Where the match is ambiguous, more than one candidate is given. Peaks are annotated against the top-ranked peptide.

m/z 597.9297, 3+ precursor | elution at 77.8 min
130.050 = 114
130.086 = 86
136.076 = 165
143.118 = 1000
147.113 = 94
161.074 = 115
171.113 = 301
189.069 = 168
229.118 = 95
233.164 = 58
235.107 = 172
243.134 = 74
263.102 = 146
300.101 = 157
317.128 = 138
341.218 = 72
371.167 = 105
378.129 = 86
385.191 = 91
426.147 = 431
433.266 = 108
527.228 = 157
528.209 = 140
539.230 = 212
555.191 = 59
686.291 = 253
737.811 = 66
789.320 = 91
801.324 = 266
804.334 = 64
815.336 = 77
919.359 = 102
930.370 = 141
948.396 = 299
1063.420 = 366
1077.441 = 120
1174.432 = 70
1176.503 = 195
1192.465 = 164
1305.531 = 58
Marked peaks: 147.113 is y(1) +K, 555.191 is y(2) +C(+305.07), 815.336 is y(4) +FI, 930.370 is y(5) +D, 1077.441 is y(6) +F, 539.230 is y(6)++, 1192.465 is y(7) +D, 1305.531 is y(8) +L, 171.113 is b(2) +AV, 130.086 is y(1)-NH3, 143.118 is a(2), 317.128 is int. QGM, 378.129 is int. DFD
Rank 1: AVQGMLDFDFIC(+305.07)K [good, 90%]
Mods: glutathionylation on C12 | Precursor error: -0.3 ppm | Bonds covered: 8 of 12 | Taxon: Sordaria macrospora | Observed mass: 1790.767 Da | Stretches of unproven order: A1-V2, Q3-M5, F10-I11

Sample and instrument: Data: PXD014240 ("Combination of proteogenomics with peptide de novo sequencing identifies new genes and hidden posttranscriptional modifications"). The sample was taken from Sordaria macrospora. Experimental condition: strain: R19027 (wild type); genotype: wild type; genome: PRJNA391581; material: mycelium; time: 7 days; medium: BMM liquid medium; method: trypsin digestion, pH 8. The digesting enzyme was trypsin.